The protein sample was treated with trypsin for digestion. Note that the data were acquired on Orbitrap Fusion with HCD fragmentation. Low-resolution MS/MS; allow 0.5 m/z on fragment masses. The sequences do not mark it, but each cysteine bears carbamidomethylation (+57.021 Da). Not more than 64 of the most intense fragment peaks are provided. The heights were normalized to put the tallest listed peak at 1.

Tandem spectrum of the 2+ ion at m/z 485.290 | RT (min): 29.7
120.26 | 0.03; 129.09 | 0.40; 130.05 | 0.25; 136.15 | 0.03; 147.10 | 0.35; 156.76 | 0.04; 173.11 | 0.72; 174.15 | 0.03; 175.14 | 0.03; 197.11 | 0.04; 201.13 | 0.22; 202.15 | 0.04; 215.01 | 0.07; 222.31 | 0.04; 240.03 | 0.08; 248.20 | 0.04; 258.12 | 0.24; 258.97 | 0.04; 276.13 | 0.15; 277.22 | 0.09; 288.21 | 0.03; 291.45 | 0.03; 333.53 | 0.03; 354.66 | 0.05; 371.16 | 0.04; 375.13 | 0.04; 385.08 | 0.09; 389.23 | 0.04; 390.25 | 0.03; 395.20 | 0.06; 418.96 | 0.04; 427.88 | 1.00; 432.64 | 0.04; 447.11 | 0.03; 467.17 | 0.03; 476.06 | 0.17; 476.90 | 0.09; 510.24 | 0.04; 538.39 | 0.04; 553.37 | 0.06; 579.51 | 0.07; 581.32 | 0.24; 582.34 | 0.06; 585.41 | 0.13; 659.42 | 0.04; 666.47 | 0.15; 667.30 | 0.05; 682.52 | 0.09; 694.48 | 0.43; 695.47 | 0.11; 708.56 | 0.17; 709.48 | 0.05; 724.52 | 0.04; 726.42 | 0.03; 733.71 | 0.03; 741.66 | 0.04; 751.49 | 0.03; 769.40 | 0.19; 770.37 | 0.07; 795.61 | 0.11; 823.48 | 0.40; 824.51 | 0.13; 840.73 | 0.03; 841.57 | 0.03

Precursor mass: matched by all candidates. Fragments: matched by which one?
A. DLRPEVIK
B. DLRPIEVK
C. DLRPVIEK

Choice C, DLRPVIEK. Matched b and y ion counts: 7 for A, 9 for B and 12 for C.

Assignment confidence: 0.98
Ions assigned:
y7++ 427.88
b6+ 694.48
y1-H2O+ 129.09
b7+ 823.48
y1+ 147.10
y2-H2O+ 258.12
b5+ 581.32
a2+ 201.13
prec-H2O++ 476.06
y2+ 276.13
y5+ 585.41
b7+ M+1 824.51
b6+ M+1 695.47
b3+ 385.08
b5+ M+1 582.34
a5+ 553.37
y3+ 389.23